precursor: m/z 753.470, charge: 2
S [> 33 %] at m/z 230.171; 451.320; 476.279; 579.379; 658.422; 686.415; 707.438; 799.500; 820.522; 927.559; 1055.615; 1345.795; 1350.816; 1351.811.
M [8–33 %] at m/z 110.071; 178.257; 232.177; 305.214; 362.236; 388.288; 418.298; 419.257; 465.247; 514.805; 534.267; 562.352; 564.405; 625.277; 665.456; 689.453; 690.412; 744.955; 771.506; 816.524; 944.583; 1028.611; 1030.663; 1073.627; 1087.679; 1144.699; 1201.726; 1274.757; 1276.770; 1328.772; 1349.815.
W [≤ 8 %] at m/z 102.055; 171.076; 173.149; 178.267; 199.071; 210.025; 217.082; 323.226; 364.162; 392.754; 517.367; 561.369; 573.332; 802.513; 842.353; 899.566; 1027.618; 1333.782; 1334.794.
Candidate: (tmtpro)-GGGPILQQK(tmtpro)
Estimated confidence: 0.99
Mods: a TMTpro tag on the N-terminus and a TMTpro tag on K9; Calculated monoisotopic mass: 1504.9223 Da; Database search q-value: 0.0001; From protein: Protein phosphatase 1 regulatory subunit 3A (Ppp1r3a, Q99MR9); Location: 959-967; Precursor neutral mass: 1504.925 Da; Residues the ladder does not order: none
What each peak is:
  451.320 y1
  579.379 y2
  707.438 y3
  820.522 y4
  1030.663 y6
  1087.679 y7
  1144.699 y8
  362.236 b1
  419.257 b2
  476.279 b3
  573.332 b4
  686.415 b5
  799.500 b6
  927.559 b7
  1055.615 b8
  561.369 y2-H2O
  562.352 y2-NH3
  690.412 y3-NH3
  802.513 y4-H2O
  658.422 a5
  771.506 a6
  899.566 a7
  1027.618 a8
  744.955 prec-NH3^2+
  305.214 tag ion

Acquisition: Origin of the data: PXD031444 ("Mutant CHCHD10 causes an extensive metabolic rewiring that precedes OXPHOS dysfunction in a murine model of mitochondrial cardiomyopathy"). Source species: Mus musculus. Experimental condition: material: heart. Digestion: trypsin. Which instrument and fragmentation? Orbitrap Fusion Lumos and HCD.